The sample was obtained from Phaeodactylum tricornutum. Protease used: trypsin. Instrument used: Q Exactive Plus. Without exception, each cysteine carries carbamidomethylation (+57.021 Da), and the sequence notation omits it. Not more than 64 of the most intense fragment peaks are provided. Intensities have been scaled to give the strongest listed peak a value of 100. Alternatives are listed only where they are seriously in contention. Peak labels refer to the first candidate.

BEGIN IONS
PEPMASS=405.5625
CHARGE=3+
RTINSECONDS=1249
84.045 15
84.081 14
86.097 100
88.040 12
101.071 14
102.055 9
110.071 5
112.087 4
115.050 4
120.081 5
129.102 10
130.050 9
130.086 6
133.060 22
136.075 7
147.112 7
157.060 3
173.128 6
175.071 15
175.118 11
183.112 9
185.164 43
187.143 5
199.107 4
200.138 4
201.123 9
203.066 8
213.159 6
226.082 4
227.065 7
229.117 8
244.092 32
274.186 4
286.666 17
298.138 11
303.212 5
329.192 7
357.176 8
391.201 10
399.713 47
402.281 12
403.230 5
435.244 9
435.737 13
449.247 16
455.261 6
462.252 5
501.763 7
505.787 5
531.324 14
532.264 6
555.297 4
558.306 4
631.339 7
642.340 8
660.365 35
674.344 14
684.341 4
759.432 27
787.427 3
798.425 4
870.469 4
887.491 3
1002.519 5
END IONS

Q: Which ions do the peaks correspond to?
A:
84.045 Imm-E-H2O
84.081 Imm-K-NH3
86.097 Imm-L/I
88.040 Imm-D
101.071 Imm-Q
102.055 Imm-E
112.087 Imm-R-NH3
129.102 y1-H2O
130.086 y1-NH3
147.112 y1
185.164 a2
201.123 LD-CO internal
213.159 b2
229.117 LD internal
244.092 DQ internal
303.212 y2
357.176 LDQ internal
402.281 y3
435.244 y7-H2O++
435.737 y7-NH3++
501.763 y8++
531.324 y4
558.306 y9++
660.365 y5
759.432 y6
870.469 y7-NH3
887.491 y7
1002.519 y8

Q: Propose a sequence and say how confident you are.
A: VLDQVEEVRK
Conf.: secure, 99%
Could also be: none close

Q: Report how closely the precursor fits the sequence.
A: The expected m/z is 405.5628, making the error -0.8 ppm.

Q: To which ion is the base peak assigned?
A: The peak at m/z 86.097 is assigned to Imm-L/I, which represents the immonium ion of leucine or isoleucine.

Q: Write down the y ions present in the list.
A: y1, y2, y3, y4, y5, y6, y7, y8 and y9.

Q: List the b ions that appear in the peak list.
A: b2.